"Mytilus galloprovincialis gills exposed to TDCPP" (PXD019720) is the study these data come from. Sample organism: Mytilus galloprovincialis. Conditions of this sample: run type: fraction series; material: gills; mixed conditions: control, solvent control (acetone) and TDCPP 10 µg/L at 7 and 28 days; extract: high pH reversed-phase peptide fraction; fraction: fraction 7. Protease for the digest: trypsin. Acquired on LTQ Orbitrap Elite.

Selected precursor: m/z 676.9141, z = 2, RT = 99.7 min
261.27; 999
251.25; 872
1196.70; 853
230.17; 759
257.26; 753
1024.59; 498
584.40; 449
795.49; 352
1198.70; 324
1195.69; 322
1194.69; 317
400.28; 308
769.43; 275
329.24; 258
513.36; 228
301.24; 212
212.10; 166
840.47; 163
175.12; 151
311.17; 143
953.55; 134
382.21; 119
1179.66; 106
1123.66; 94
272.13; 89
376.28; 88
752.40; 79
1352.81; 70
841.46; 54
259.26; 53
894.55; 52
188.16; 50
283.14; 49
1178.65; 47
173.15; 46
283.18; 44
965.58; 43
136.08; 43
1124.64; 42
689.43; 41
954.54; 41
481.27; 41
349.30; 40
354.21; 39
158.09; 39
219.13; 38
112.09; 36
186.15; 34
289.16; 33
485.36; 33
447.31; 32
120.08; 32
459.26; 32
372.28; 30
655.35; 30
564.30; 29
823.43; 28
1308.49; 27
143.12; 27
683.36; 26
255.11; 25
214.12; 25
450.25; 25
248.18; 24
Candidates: {"[TMT6plex]-VAIAPNVAVNR": "very strong, 99%"}
Mods: a TMT 6/10/11-plex tag on the N-terminus | Formula: C57[13C]4H106N17[15N]O16 | Bond coverage: 8 of 10 | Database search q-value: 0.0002 | Protein's organism: Mytilus galloprovincialis | Order not fixed by the main ion series: P5-N6, A8-V9
Matched peaks:
261.27; 999 = none
251.25; 872 = none
1196.70; 853 = none
230.17; 759 = whole tag
257.26; 753 = none
1024.59; 498 = y10
584.40; 449 = b4
795.49; 352 = b6
1198.70; 324 = none
1195.69; 322 = none
1194.69; 317 = none
400.28; 308 = b2
769.43; 275 = y7
329.24; 258 = b1
513.36; 228 = b3
301.24; 212 = a1
212.10; 166 = none
840.47; 163 = y8
175.12; 151 = y1
311.17; 143 = internal-PNV
953.55; 134 = y9
382.21; 119 = internal-APNV
1179.66; 106 = none
1123.66; 94 = none
272.13; 89 = y2-NH3
376.28; 88 = none
752.40; 79 = y7-NH3
1352.81; 70 = prec
841.46; 54 = none
259.26; 53 = none
894.55; 52 = none
188.16; 50 = none
283.14; 49 = internal-APN
1178.65; 47 = none
173.15; 46 = none
283.18; 44 = none
965.58; 43 = none
136.08; 43 = none
1124.64; 42 = none
689.43; 41 = none
954.54; 41 = none
481.27; 41 = internal-PNVAV
349.30; 40 = none
354.21; 39 = none
158.09; 39 = y1-NH3
219.13; 38 = none
112.09; 36 = immonium R-NH3
186.15; 34 = none
289.16; 33 = y2
485.36; 33 = a3
447.31; 32 = none
120.08; 32 = none
459.26; 32 = y4
372.28; 30 = a2
655.35; 30 = y6-NH3
564.30; 29 = none
823.43; 28 = none
1308.49; 27 = none
143.12; 27 = none
683.36; 26 = none
255.11; 25 = none
214.12; 25 = none
450.25; 25 = none
248.18; 24 = none